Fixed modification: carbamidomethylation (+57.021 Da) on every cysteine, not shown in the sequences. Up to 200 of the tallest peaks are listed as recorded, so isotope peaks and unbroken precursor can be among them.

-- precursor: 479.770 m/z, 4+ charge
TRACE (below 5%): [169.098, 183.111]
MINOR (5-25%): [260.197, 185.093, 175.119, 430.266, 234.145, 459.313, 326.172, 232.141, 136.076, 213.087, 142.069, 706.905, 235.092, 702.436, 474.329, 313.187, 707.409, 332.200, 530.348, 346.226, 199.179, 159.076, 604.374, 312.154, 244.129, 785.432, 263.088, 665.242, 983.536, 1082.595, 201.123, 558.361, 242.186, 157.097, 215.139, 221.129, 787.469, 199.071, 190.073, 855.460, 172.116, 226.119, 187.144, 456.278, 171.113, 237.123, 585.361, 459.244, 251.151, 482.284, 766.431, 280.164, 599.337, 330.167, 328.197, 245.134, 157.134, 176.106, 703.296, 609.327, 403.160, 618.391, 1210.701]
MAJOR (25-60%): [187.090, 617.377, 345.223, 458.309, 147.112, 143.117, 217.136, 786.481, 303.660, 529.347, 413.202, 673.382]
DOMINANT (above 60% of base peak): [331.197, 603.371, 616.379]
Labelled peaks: 147.112 [y1+]; 234.145 [y2+]; 331.197 [y3+]; 430.266 [y4+]; 558.361 [y5+]; 673.382 [y6+]; 706.905 [y13++]; 263.088 [b2+]; 313.187 [y3-H2O+]; 157.097 [y3-H2O++]; 1210.701 [y11-H2O+]; 235.092 [a2+]; 312.154 [int IDT-H2O]; 330.167 [int IDT]; 413.202 [int PSID]; 456.278 [int LDKV]; 332.200 [y3+ isotope]; 707.409 [y13++ isotope]
Possible identities:
1) MMLKPSIDTLLDKVPSK (0.99)
Mods: none | Theoretical neutral mass: 1915.0522 Da | Matched intensity: 28% | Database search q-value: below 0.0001 | From protein: DNA-directed RNA polymerase subunit omega (rpoZ, Q8DVK5) | Location: 1-17 | Observed mass: 1915.051 Da | Residues whose order the peaks leave open: L3-K4, P5-L11

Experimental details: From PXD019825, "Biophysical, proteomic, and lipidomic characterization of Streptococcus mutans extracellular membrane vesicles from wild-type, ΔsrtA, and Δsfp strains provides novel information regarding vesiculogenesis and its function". The sample under study is from Streptococcus mutans serotype C. Experimental condition: material: cytoplasmic membrane; medium: Terleckyj defined medium; genotype: wild type. Proteins were subjected to digestion with trypsin. For these measurements the instrument was Q Exactive HF.